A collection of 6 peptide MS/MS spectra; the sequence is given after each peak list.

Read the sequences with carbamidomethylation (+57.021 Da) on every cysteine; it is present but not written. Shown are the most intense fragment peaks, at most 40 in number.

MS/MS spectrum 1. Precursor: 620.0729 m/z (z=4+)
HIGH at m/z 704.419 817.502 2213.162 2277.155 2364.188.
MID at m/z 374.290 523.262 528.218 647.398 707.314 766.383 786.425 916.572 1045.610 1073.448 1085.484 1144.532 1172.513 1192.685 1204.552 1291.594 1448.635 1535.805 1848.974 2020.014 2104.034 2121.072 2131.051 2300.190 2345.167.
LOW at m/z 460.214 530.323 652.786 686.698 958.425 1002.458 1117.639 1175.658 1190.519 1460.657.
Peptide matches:
  ISGVNGTHICM[Oxidation]VFEVLGHHLLK (0.99)
Monoisotopic mass: 2476.2719 Da; Intensity explained: 68%; Bonds covered: 11 of 21; From protein: SRSF protein kinase 1 (Srpk1, O70551); Organism: Mus musculus
Fragment ions:
- 647.398: y5
- 704.419: y6
- 766.383: b8
- 817.502: y7
- 916.572: y8
- 1045.610: y9
- 1175.658: y10-17
- 1192.685: y10
- 1848.974: y15
- 2104.034: y18-17
- 2121.072: y18
- 2213.162: y20-64
- 2277.155: y20
- 2300.190: y21-64
- 2364.188: y21

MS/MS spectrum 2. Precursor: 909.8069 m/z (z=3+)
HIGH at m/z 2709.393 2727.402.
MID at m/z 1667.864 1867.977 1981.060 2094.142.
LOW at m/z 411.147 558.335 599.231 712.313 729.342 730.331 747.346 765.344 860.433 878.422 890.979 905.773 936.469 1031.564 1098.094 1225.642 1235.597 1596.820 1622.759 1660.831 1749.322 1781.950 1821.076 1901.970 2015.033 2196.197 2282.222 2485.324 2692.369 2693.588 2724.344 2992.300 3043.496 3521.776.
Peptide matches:
  QDTTSTIISIASNVAGHPLVWDFVR (0.90)
Monoisotopic mass: 2726.4028 Da; Intensity explained: 65%; Bonds covered: 10 of 24; From protein: Aminopeptidase N (Anpep, P97449); Organism: Mus musculus
Fragment ions:
- 729.342: b7-18
- 747.346: b7
- 860.433: b8
- 890.979: y16(2+)
- 1031.564: y8
- 1098.094: y20(2+)
- 1225.642: y10
- 1596.820: y14
- 1667.864: y15
- 1867.977: y17
- 1981.060: y18
- 2094.142: y19
- 2282.222: y21
- 2727.402: p

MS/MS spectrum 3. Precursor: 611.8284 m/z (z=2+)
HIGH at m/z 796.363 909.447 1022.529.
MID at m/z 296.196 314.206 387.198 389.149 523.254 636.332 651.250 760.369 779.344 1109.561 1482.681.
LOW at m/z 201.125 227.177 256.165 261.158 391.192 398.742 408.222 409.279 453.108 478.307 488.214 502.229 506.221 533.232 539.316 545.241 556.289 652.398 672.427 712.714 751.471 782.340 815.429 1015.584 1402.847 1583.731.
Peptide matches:
  LSLLCIDFNK (0.99)
Monoisotopic mass: 1221.6427 Da; Intensity explained: 78%; Bonds covered: 8 of 9; From protein: Thimet oligopeptidase (Thop1, Q8C1A5); Organism: Mus musculus
Fragment ions:
- 201.125: b2
- 261.158: y2
- 296.196: b3-18
- 314.206: b3
- 389.149: CID internal
- 391.192: y3-17
- 408.222: y3
- 409.279: b4-18
- 502.229: LCID internal
- 506.221: y4-17
- 523.254: y4
- 636.332: y5
- 779.344: y6-17
- 796.363: y6
- 815.429: b7
- 909.447: y7
- 1022.529: y8
- 1109.561: y9

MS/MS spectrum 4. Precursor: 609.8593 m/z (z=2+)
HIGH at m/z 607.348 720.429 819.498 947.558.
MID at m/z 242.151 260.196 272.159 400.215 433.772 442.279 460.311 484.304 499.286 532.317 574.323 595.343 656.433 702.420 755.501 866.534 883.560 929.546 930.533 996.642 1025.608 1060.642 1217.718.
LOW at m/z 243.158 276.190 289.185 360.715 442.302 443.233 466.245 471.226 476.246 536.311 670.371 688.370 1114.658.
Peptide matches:
  SALQVLM[Oxidation]SILK (0.99)
Monoisotopic mass: 1217.7053 Da; Intensity explained: 84%; Bonds covered: 7 of 10; From protein: Condensin-2 complex subunit D3 (Ncapd3, Q6ZQK0); Organism: Mus musculus
Fragment ions:
- 242.151: LQ internal
- 260.196: y2
- 272.159: b3
- 360.715: y6(2+)
- 400.215: b4
- 442.302: y4-18
- 460.311: y4
- 499.286: b5
- 595.343: b6-17
- 607.348: y5
- 656.433: y6-64
- 702.420: y6-18
- 720.429: y6
- 755.501: y7-64
- 819.498: y7
- 883.560: y8-64
- 929.546: y8-18
- 930.533: y8-17
- 947.558: y8
- 996.642: y9-64
- 1060.642: y9
- 1114.658: y10-17

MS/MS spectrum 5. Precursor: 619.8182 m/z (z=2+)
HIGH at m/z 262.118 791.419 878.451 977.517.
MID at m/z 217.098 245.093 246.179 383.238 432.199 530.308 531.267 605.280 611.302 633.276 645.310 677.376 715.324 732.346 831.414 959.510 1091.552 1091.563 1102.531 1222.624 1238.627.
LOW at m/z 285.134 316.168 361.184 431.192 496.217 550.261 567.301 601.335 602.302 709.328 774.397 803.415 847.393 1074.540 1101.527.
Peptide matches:
  FNVSNFFHVK (0.99)
Monoisotopic mass: 1237.6244 Da; Intensity explained: 74%; Bonds covered: 8 of 9; From protein: RING-type E3 ubiquitin-protein ligase PPIL2 (Ppil2, Q9D787); Organism: Mus musculus
Fragment ions:
- 245.093: b2-17
- 246.179: y2
- 262.118: b2
- 285.134: FH internal
- 361.184: b3
- 383.238: y3
- 431.192: b4-17
- 432.199: FFH internal
- 496.217: SNFF internal
- 530.308: y4
- 531.267: FFHV internal
- 611.302: p-17(2+)
- 677.376: y5
- 709.328: b6
- 774.397: y6-17
- 791.419: y6
- 878.451: y7
- 959.510: y8-18
- 977.517: y8
- 1074.540: y9-17
- 1091.563: y9
- 1238.627: p

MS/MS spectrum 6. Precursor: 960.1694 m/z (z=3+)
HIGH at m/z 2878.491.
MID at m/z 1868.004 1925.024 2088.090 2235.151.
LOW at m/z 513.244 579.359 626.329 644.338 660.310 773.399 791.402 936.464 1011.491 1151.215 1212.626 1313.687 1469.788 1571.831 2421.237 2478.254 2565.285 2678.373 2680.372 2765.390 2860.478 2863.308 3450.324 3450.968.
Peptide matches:
  LSISGWFYGPSLTRPPTYFEPPIPR (0.99)
Monoisotopic mass: 2877.4854 Da; Intensity explained: 89%; Bonds covered: 12 of 24; From protein: Prolyl 3-hydroxylase OGFOD1 (Ogfod1, Q3U0K8); Organism: Mus musculus
Fragment ions:
- 579.359: y5
- 626.329: b6-18
- 644.338: b6
- 773.399: b7-18
- 791.402: b7
- 936.464: b8-18
- 1011.491: b9
- 1313.687: y11
- 1469.788: y12
- 1868.004: y16
- 1925.024: y17
- 2088.090: y18
- 2235.151: y19
- 2421.237: y20
- 2478.254: y21
- 2565.285: y22
- 2678.373: y23
- 2765.390: y24
- 2878.491: p

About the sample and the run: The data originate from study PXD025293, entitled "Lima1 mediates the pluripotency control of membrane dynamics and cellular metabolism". The sample was sourced from Mus musculus. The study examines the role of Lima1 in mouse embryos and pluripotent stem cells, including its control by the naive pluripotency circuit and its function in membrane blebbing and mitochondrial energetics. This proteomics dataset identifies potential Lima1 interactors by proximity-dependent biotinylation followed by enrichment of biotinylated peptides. Proteins were digested with trypsin. Data acquired on timsTOF Pro. Fragment m/z values are singly charged equivalents where a charge could be assigned, and as recorded otherwise.